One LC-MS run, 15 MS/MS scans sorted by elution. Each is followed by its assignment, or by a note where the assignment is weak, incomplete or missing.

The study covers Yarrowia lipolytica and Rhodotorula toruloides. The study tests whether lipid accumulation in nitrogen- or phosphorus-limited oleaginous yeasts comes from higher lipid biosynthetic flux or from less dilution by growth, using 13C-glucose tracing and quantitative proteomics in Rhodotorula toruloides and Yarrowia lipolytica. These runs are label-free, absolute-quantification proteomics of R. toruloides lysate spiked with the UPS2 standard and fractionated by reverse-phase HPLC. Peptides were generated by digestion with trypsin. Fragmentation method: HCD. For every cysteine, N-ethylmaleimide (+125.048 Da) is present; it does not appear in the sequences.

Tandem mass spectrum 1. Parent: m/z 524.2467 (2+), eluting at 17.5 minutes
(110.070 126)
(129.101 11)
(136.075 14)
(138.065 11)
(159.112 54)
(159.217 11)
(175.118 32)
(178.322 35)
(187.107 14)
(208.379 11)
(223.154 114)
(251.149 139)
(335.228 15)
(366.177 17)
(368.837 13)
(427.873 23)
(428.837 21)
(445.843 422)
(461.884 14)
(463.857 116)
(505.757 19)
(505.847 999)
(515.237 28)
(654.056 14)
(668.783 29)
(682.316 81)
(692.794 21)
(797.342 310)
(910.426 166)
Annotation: Imm-H at 110.070, Imm-Y at 136.075, y1 at 175.118, a2 at 223.154, b2 at 251.149, b3 at 366.177, parent-H2O 2+ at 515.237, y6 at 682.316, y7 at 797.342, y8 at 910.426
Plausible peptides:
#1 HLDGAESYR | very high, 99%

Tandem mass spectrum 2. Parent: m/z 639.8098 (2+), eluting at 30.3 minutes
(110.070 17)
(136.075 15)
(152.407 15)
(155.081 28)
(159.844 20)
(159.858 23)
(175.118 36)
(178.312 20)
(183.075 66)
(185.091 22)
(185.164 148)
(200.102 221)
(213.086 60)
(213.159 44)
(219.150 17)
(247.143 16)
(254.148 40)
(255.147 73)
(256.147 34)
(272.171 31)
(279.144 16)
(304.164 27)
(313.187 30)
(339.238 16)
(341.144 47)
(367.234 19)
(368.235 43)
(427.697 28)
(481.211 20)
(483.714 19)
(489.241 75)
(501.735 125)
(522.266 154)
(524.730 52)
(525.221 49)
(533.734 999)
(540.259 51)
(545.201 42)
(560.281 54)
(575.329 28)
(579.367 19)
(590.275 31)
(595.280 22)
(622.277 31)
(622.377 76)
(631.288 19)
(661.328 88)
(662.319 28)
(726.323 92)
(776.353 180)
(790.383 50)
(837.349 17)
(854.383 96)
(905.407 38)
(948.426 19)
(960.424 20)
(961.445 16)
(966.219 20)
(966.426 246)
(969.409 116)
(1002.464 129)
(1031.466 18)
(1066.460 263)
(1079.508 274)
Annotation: Imm-Y at 136.075, y1 at 175.118, internal PS at 185.091, a2 at 185.164, internal PD at 213.086, b2 at 213.159, internal PDQ at 341.144, y7 2+ at 427.697, y9-CH4SO 2+ at 501.735, y4 at 522.266, y9-H2O 2+ at 524.730, y9-NH3 2+ at 525.221, y9 2+ at 533.734, internal PDQGM(+15.99) at 545.201, y10 2+ at 590.275, y6 at 726.323, y7-CH4SO at 790.383, y7-NH3 at 837.349, y7 at 854.383, y8-CH4SO at 905.407, y8 at 969.409, y9-CH4SO at 1002.464, y9 at 1066.460
Plausible peptides:
#1 VIPDQGM(+15.99)PSYR | very high, 99%

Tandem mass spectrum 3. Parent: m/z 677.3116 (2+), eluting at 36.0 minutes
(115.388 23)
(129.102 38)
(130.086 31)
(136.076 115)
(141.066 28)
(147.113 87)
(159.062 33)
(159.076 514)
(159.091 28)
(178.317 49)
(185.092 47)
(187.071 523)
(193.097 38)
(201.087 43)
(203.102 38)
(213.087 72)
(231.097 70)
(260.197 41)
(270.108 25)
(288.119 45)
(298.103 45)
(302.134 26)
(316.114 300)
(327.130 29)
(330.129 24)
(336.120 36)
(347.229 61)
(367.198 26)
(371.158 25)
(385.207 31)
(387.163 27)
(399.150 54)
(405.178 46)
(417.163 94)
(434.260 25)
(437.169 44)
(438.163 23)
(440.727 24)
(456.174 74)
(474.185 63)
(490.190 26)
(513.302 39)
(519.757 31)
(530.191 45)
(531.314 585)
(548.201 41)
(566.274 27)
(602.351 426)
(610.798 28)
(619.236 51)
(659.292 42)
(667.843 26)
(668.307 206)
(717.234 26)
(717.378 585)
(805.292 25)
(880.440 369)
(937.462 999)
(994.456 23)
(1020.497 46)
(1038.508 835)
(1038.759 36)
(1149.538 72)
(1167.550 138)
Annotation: y1-H2O at 129.102, y1-NH3 at 130.086, Imm-Y at 136.076, y1 at 147.113, a2 at 159.076, internal PS at 185.092, b2 at 187.071, internal AE at 201.087, internal ET-CO at 203.102, internal ET-H2O at 213.087, internal ET at 231.097, y2 at 260.197, a3 at 288.119, b3-H2O at 298.103, internal AET at 302.134, b3 at 316.114, internal GYD at 336.120, y3 at 347.229, internal DAPS at 371.158, internal PSSL at 385.207, b4-H2O at 399.150, b4 at 417.163, y4 at 434.260, internal TGYD at 437.169, y8 2+ at 440.727, b5-H2O at 456.174, b5 at 474.185, y5-H2O at 513.302, y10 2+ at 519.757, y5 at 531.314, y6 at 602.351, y12-H2O 2+ at 610.798, b6-H2O at 619.236, parent-H2O 2+ at 668.307, y7 at 717.378, b8-H2O at 805.292, y8 at 880.440, y9 at 937.462, y10-H2O at 1020.497, y10 at 1038.508, y11-H2O at 1149.538, y11 at 1167.550
Plausible peptides:
#1 DAETGYDAPSSLK | very high, 99%

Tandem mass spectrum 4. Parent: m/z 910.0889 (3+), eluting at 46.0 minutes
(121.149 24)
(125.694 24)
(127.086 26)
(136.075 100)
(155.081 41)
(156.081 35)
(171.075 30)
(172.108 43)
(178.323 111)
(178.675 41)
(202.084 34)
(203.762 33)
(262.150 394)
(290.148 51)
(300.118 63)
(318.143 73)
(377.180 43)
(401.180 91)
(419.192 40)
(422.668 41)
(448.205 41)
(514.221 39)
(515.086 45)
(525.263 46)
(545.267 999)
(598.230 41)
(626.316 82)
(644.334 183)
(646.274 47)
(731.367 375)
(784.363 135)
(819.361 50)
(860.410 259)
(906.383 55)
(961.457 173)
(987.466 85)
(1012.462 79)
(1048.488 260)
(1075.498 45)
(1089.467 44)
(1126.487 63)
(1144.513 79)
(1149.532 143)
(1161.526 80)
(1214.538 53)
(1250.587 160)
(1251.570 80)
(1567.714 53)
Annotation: internal PG-CO at 127.086, Imm-Y at 136.075, internal PG at 155.081, y2 at 262.150, internal PGY at 318.143, y3 at 377.180, internal PGYT at 419.192, b5-H2O at 525.263, y5 at 545.267, b6-H2O at 626.316, b6 at 644.334, y7 at 731.367, y15 2+ at 784.363, y16-NH3 2+ at 819.361, y8 at 860.410, y9 at 961.457, b9 at 987.466, y10 at 1048.488, b11-NH3 at 1144.513, y11 at 1149.532, b11 at 1161.526, y12 at 1250.587, y15 at 1567.714
Plausible peptides:
#1 IDISNTTNQSSPGYTTSTESVPADSR | high, 90%

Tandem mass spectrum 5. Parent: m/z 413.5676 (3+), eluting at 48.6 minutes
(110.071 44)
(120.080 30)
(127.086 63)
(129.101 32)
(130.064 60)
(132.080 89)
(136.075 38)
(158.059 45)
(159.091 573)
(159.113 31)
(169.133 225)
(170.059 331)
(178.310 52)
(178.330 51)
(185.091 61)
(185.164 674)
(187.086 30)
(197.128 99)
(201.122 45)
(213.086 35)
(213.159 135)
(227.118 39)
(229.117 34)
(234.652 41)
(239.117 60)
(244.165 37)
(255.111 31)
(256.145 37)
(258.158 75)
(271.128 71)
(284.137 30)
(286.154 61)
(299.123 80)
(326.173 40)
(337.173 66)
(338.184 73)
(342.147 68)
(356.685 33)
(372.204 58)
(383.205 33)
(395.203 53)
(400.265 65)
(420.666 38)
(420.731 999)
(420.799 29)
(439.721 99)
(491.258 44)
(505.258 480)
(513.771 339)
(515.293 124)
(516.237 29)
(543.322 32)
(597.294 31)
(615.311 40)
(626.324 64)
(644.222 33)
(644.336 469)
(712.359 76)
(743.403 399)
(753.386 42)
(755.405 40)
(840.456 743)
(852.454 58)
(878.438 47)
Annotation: y1-H2O at 129.101, Imm-W at 159.091, internal PV-CO at 169.133, a2 at 185.164, internal PV at 197.128, internal VE-CO at 201.122, b2 at 213.159, internal VE at 229.117, y2 at 244.165, internal WP-CO at 256.145, internal VW-CO at 258.158, internal WP at 284.137, internal VW at 286.154, internal PVE at 326.173, y6 2+ at 372.204, internal VWP at 383.205, y3 at 400.265, y7 2+ at 420.731, y8-NH3 2+ at 505.258, y8 2+ at 513.771, y4 at 515.293, internal PVEDR at 597.294, y5-H2O at 626.324, y5 at 644.336, y6 at 743.403, y7 at 840.456
Plausible peptides:
#1 LVWPVEDRPK | very high, 99%

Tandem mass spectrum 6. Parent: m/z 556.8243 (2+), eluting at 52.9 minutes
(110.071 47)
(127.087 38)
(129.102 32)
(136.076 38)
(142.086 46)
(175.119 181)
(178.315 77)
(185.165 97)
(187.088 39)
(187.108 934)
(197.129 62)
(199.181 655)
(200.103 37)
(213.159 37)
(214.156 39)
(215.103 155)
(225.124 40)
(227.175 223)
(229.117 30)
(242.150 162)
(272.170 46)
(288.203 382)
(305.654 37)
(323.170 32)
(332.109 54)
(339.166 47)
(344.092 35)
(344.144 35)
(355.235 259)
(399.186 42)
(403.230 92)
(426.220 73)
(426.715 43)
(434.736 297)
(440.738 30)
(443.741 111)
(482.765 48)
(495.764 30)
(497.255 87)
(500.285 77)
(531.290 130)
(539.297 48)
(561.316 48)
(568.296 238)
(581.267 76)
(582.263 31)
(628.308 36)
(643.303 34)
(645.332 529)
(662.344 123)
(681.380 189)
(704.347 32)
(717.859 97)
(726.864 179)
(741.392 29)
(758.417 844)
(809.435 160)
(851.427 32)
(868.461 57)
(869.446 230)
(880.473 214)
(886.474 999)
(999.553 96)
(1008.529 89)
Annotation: y1 at 175.119, a2 at 199.181, internal LQ-CO at 214.156, b2 at 227.175, internal DL at 229.117, internal LQ at 242.150, y2 at 288.203, y5 2+ at 323.170, b3 at 355.235, y3 at 403.230, y7-H2O 2+ at 434.736, y7 2+ at 443.741, y8 2+ at 500.285, y4 at 531.290, y5-NH3 at 628.308, y5 at 645.332, y6-NH3 at 741.392, y6 at 758.417, y7-H2O at 868.461, y7-NH3 at 869.446, y7 at 886.474, y8 at 999.553
Plausible peptides:
#1 LLQLNQDLR | very high, 99%
Probable co-eluting peptide: DVESDLQAQIAANHR, charge 3, m/z 556.28; its peaks: b2 at 215.103, b3 at 344.144, y3 at 426.220, y4 at 497.255, y5 at 568.296, y6 at 681.380, y7 at 809.435, y8 at 880.473, y9 at 1008.529

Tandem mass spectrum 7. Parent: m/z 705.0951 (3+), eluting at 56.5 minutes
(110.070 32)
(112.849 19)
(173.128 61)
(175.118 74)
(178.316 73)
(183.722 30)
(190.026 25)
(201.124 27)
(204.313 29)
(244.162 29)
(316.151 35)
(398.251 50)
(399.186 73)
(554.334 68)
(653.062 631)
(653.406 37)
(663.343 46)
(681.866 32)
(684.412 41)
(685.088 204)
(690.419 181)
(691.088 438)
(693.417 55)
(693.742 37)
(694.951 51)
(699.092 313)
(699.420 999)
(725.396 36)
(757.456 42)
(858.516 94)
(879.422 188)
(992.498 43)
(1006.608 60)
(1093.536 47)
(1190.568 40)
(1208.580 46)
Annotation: y1 at 175.118, b4 at 398.251, b10 2+ at 554.334, y12 2+ at 694.951, parent-H2O 3+ at 699.092, parent-NH3 3+ at 699.420, b7 at 725.396, b14-NH3 2+ at 757.456, y15 2+ at 858.516, y9 at 1006.608
Plausible peptides:
#1 AGLRPTELLRPAVRPPTIR | low, 60%

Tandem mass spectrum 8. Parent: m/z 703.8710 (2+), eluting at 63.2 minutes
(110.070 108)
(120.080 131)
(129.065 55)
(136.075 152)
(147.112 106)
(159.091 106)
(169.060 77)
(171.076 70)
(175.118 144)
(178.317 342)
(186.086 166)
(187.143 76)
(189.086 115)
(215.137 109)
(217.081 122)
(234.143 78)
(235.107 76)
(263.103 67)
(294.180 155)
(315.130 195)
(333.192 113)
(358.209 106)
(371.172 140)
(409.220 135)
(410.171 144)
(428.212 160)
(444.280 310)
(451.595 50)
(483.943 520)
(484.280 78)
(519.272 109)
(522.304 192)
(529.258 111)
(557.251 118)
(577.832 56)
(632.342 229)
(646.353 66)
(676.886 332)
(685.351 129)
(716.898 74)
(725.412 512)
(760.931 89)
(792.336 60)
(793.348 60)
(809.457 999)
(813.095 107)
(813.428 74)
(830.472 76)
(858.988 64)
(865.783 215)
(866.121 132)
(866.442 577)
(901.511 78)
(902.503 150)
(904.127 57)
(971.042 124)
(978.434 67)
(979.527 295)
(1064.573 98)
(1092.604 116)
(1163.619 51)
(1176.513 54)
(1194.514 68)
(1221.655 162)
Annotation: Imm-Y at 136.075, y1 at 147.112, b2-NH3 at 169.060, b2 at 186.086, y2 at 234.143, b3 at 315.130, b4 at 428.212, y4 at 444.280, y6 at 632.342, y8 at 866.442, y9 at 979.527, y10 at 1092.604, y11 at 1221.655
Plausible peptides:
#1 GQELLYAGMPISK | very high, 99%

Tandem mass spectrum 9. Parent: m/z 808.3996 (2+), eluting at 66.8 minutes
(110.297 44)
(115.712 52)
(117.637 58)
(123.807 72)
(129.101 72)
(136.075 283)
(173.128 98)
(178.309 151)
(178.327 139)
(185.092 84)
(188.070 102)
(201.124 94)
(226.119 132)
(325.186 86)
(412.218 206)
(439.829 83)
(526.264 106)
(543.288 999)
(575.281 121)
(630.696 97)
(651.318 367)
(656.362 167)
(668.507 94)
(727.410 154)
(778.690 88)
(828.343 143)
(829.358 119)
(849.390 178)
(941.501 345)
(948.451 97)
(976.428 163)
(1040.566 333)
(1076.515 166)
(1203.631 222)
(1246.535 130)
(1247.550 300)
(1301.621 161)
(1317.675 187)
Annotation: a2 at 173.128, b2 at 201.124, internal INP at 325.186, b4 at 412.218, y11 2+ at 651.318, y7 at 849.390, y8 at 948.451, y9 at 1076.515, y11 at 1301.621
Plausible peptides:
#1 SINPQQVMM(+15.99)GIEPR | low, 45%
#2 SINPQQVM(+15.99)MGIEPR | low, 40%
Too few site-determining ions to place the modification firmly.

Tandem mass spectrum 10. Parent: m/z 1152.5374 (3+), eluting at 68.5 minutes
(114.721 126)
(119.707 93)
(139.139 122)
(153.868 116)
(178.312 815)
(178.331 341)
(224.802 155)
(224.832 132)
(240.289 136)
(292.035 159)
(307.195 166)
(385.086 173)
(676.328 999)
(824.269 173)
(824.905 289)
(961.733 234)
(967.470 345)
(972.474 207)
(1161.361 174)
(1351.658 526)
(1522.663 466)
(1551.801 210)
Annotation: y13 2+ at 676.328, y16 2+ at 824.905, y19 2+ at 967.470, y9 at 972.474, y13 at 1351.658, b13 at 1522.663
Plausible peptides:
#1 (-17.03)-QPAFNRPFESYSDPSTPLSPPNAPYANHAGSR | low, 60%

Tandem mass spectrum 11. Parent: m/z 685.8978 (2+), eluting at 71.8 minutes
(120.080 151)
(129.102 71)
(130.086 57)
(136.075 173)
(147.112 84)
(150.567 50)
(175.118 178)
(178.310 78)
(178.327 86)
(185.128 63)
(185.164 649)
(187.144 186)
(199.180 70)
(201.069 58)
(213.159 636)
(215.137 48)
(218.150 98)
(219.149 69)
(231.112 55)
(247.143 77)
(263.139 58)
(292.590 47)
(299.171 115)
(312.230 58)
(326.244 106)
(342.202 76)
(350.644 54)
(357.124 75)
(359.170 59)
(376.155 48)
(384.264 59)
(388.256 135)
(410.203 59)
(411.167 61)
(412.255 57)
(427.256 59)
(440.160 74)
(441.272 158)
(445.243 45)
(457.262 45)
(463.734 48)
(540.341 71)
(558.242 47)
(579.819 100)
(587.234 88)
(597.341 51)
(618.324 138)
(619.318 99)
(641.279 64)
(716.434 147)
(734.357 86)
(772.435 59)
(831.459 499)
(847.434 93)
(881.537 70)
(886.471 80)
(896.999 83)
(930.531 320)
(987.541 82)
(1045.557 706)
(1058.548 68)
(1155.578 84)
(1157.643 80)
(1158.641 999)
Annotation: y1-H2O at 129.102, y1-NH3 at 130.086, y1 at 147.112, internal IA at 185.128, a2 at 185.164, b2 at 213.159, y2 at 218.150, b3 at 326.244, internal LLD at 342.202, y4 at 388.256, b4 at 441.272, y9-NH3 2+ at 457.262, b5 at 540.341, y11 2+ at 579.819, y7 at 716.434, y8 at 831.459, y9 at 930.531, y10 at 1045.557, y11 at 1158.641
Plausible peptides:
#1 VLLDVDTNIGIAK | very high, 99%

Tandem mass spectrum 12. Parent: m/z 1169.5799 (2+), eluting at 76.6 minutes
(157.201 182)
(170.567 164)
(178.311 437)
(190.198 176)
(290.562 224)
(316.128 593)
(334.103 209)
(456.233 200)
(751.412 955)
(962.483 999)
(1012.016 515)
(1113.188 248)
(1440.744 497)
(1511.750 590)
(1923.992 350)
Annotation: b2 at 316.128, y7 at 751.412, y19 2+ at 962.483, y20 2+ at 1012.016, y14 at 1440.744, y15 at 1511.750, y19 at 1923.992
Plausible peptides:
#1 WEVPDSLASSDLSSLPGAEHLK | low, 60%

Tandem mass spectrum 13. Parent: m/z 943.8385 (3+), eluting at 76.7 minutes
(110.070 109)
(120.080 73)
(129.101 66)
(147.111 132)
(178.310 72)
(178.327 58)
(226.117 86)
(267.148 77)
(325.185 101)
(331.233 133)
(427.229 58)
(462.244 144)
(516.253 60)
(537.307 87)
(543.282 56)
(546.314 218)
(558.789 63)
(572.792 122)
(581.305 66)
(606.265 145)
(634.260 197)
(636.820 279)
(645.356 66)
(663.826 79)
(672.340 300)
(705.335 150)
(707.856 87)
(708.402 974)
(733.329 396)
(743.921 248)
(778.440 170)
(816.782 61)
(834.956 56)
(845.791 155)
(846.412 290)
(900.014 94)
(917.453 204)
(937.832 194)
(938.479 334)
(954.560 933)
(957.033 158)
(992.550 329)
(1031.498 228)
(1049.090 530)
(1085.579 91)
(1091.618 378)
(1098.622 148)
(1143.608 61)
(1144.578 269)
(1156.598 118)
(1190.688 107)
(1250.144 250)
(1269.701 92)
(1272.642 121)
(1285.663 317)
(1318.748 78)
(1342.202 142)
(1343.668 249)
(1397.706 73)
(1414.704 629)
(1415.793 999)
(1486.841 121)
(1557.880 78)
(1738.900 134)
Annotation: Imm-H at 110.070, Imm-F at 120.080, y1-H2O at 129.101, y1 at 147.111, internal APG at 226.117, a2 at 267.148, internal PGAV at 325.185, y3 at 331.233, internal ANLQ at 427.229, internal PGAVH at 462.244, b9 2+ at 516.253, y10-H2O 2+ at 537.307, y10 2+ at 546.314, b10 2+ at 572.792, a5 at 606.265, b5 at 634.260, b11 2+ at 636.820, y6 at 645.356, b12-NH3 2+ at 663.826, b12 2+ at 672.340, a6 at 705.335, b13 2+ at 707.856, y14 2+ at 708.402, b6 at 733.329, y15 2+ at 743.921, y24 3+ at 816.782, y17-NH3 2+ at 834.956, y25 3+ at 845.791, b7 at 846.412, y18 2+ at 900.014, b8 at 917.453, parent-H2O 3+ at 937.832, b18 2+ at 938.479, y9 at 954.560, y19 2+ at 957.033, y20 2+ at 992.550, b9 at 1031.498, y21 2+ at 1049.090, y10 at 1091.618, y22 2+ at 1098.622, b10 at 1144.578, y11 at 1190.688, b24 2+ at 1250.144, b11 at 1272.642, b25 2+ at 1285.663, y13 at 1318.748, b26 2+ at 1342.202, b12 at 1343.668, b13 at 1414.704, y14 at 1415.793, y15 at 1486.841, y16 at 1557.880, b17 at 1738.900
Plausible peptides:
#1 FFSDHVLANLQAAPGAVHPIVQADAIK | very high, 99%

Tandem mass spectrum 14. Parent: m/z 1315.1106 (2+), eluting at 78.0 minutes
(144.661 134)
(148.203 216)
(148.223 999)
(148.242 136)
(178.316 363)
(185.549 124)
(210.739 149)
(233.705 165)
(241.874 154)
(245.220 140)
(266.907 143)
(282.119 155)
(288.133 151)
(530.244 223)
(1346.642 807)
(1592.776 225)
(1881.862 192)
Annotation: b5 at 530.244, y14 at 1346.642, y16 at 1592.776, y19 at 1881.862
Plausible peptides:
#1 ELESAFASSDFVGSSLSATSSSTSFK | low, 60%

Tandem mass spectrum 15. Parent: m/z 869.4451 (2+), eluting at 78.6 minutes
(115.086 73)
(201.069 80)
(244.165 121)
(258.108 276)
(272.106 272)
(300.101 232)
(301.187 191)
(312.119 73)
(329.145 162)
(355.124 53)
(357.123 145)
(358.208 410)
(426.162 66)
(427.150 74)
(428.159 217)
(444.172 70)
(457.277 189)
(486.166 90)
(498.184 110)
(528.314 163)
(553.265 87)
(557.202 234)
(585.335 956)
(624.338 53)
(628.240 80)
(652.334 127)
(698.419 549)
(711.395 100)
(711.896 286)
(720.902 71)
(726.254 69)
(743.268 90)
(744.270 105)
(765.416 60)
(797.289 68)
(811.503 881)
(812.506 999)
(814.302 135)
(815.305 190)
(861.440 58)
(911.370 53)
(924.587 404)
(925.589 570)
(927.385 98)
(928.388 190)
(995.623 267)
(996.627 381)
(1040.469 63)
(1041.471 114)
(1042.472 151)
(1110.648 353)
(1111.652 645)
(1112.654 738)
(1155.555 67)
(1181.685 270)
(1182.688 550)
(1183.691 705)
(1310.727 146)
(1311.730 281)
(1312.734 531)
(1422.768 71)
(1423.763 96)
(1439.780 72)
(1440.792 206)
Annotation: y2 at 244.165, internal QE at 258.108, a2 at 272.106, b2 at 300.101, y3 at 301.187, internal QEA at 329.145, internal CQ at 357.123, y4 at 358.208, b3 at 428.159, internal QEAD at 444.172, y5 at 457.277, internal CQE at 486.166, y6 at 528.314, b4 at 557.202, y7 at 585.335, b5 at 628.240, y8 at 698.419, b6 at 743.268, y9 at 811.503, b7 at 814.302, y10 at 924.587, b8 at 927.385, y11 at 995.623, b9 at 1040.469, y12 at 1110.648, y13 at 1181.685, y14 at 1310.727
Plausible peptides:
#1 ACQEADAILLGAVGGPK | very high, 99%